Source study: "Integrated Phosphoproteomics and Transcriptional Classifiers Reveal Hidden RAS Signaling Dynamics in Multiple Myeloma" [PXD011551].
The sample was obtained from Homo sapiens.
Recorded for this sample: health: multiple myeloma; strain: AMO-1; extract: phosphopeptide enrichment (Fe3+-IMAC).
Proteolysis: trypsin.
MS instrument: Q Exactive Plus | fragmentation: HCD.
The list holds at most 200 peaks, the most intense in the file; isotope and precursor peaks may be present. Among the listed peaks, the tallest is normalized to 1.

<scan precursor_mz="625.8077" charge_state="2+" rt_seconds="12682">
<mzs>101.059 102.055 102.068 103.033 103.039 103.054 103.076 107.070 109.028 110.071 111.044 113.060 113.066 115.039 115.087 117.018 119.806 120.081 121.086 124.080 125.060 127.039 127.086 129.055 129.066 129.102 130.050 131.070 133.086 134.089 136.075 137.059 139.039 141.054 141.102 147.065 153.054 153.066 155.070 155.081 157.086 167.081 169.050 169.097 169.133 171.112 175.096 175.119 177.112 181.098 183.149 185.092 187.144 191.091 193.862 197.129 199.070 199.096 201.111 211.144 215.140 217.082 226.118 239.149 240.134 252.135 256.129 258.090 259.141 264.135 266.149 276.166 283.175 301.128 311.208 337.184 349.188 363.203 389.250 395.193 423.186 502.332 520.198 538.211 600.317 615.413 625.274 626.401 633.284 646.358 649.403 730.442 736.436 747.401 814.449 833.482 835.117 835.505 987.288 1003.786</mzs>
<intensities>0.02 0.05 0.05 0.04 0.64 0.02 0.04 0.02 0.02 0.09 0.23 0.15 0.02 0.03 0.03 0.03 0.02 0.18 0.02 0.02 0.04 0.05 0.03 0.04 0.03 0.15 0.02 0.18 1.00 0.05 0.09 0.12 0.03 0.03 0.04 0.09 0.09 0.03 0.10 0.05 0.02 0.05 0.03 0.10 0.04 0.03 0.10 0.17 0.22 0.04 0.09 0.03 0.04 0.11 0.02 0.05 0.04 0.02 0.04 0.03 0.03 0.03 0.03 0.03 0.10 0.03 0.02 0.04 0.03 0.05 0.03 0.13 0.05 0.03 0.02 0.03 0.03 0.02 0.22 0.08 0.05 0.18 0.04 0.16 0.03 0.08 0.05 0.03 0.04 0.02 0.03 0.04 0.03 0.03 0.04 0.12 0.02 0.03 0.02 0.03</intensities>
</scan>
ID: (pyro)-QLS(ph)EDLLLTR
Match confidence: 99%
Other contenders: none in contention
Chemical formula: C51H88N13O21P
Calculated mass: 1249.5955 Da
Mass error: +4.2 ppm
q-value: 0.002
Protein: Coiled-coil domain-containing protein 69 (CCDC69, A6NI79)
Position in protein: 239-248
Precursor neutral mass: 1249.601 Da
What each peak is: 175.119 [y1], 276.166 [y2], 389.250 [y3], 502.332 [y4], 615.413 [y5], 730.442 [y6], 259.141 [y2-NH3], 423.186 [b4-H3PO4], 538.211 [b5-H3PO4], 197.129 [a2], 102.055 [imm E]